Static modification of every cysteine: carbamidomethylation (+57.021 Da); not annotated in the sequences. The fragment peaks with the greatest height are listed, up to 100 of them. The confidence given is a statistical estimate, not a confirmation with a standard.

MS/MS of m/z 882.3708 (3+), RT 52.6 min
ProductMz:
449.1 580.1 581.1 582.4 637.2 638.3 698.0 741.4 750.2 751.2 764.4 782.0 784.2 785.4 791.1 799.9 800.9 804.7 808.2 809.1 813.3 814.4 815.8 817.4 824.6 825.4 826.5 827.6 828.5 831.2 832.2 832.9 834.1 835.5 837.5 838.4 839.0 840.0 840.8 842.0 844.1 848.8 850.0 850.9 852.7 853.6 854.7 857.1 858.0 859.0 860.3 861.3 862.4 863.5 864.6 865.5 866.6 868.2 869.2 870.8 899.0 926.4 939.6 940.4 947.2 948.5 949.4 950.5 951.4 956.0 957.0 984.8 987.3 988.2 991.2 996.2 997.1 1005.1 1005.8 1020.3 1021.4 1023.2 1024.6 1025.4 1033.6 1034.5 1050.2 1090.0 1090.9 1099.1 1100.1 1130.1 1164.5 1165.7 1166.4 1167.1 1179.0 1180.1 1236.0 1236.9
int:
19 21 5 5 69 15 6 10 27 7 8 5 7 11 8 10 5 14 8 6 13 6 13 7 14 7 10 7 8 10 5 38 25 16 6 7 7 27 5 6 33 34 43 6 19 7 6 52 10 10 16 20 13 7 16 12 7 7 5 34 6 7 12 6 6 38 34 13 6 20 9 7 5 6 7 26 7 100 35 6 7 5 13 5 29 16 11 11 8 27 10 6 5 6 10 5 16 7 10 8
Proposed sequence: SLNPQKSGEEEDS(ph)GSAAQLGMCNR (0.50); or SLNPQKS(ph)GEEEDSGSAAQLGMCNR (0.25); or S(ph)LNPQKSGEEEDSGSAAQLGMCNR (0.20)
Protein match: Huntingtin (Htt, P42859) | Organism: Mus musculus | Measured neutral mass: 2644.091 Da
Assignments (best match): 449.1 y3; 580.1 y4; 637.2 y5; 750.2 y6; 949.4 y8; 1020.3 y9; 1164.5 y11; 852.7 y15++; 1166.4 y21++; 741.4 b13++; 813.3 b15++; 848.8 b16++; 948.5 b18++; 1005.1 b19++; 1033.6 b20++; 1099.1 b21++; 1179.0 b22++; 1236.0 b23++; 860.3 y7-H2O; 861.3 y7-NH3; 764.4 b15-H3PO4++; 799.9 b16-H3PO4++; 835.5 b17-H3PO4++; 956.0 b19-H3PO4++; 1050.2 b21-H3PO4++; 1090.0 b21-H2O++; 1130.1 b22-H3PO4++; 850.0 p-H3PO4+++; 581.1 y4 13C; 638.3 y5 13C; 751.2 y6 13C; 862.4 y7-NH3 13C; 950.5 y8 13C

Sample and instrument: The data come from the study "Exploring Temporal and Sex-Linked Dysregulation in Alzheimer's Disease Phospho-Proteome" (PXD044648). The specimen is from Mus musculus. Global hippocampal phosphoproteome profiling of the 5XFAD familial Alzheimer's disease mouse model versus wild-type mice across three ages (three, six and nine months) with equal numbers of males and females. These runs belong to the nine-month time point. Sample details: material: hippocampus; time: 9 months of age; extract: TiO2-enriched phosphopeptides. The proteins were cleaved with trypsin. The mass spectrometer used was LTQ Orbitrap Elite, with CID as the fragmentation method. Fragments were measured at unit resolution, so match them within 0.5 m/z.